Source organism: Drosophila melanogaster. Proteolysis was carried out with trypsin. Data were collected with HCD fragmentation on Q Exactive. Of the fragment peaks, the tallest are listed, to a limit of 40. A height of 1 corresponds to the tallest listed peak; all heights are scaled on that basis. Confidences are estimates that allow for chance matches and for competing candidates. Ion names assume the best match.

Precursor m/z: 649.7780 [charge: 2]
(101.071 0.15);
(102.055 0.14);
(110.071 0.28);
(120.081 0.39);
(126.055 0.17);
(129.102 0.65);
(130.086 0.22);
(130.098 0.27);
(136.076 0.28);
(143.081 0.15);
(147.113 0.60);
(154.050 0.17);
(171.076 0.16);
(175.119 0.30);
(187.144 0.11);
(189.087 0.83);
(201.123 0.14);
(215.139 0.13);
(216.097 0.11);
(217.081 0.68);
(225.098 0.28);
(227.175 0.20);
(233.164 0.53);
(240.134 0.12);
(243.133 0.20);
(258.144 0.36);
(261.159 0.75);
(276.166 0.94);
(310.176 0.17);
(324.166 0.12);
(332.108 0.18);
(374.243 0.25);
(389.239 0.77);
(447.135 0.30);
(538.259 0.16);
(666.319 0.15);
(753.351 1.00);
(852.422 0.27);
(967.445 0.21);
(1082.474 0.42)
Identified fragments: {"y1+": 175.119, "y2+": 276.166, "y4+": 538.259, "y5+": 666.319, "y6+": 753.351, "y7+": 852.422, "y8+": 967.445, "y9+": 1082.474, "b2+": 217.081, "b3+": 332.108, "b4+": 447.135, "a2+": 189.087, "int. SQ": 216.097, "Imm-Q": 101.071, "Imm-E": 102.055, "Imm-F": 120.081}
Match: SEDDVSQFDTR
Est. probability: 0.99
Not ruled out: none in contention
Molecular formula: C52H79N15O24
Mass error: -0.6 ppm
Explained intensity: 47%
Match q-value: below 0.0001
Protein match: Ribosomal protein S6 kinase (S6k, P91656)
Species: Drosophila melanogaster
Neutral mass: 1297.541 Da